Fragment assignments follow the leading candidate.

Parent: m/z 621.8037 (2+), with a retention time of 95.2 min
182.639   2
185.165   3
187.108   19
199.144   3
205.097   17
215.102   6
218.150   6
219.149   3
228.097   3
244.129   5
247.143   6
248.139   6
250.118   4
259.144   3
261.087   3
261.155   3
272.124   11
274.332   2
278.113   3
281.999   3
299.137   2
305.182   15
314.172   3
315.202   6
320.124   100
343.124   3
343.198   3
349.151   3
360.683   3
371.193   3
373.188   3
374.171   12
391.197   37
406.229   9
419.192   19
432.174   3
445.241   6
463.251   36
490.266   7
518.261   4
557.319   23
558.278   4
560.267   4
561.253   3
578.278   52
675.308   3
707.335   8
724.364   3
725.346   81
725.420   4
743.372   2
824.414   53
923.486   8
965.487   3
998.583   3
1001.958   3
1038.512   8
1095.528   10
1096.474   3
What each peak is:
391.197	y6(2+)
965.487	y8 +AL
278.113	b2 +NY
349.151	b3 +A
1096.474	b9
261.087	b2-17
557.319	b5-18
250.118	a2
Match: NYALLDYNEK - good, 85%
Modifications: none; Monoisotopic mass: 1241.5928 Da; Intensity explained: 12%; Bond coverage: 4 of 9; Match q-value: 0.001; Organism: Chlorobaculum tepidum; Order not fixed by the main ion series: N1-Y2, L5-E9

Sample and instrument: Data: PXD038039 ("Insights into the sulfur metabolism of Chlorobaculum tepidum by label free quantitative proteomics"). Source organism: Chlorobaculum tepidum TLS. Recorded for this sample: material: whole cell lysate; time: 20 hours post incubation. The digesting enzyme was trypsin. Method used for fragmentation: HCD.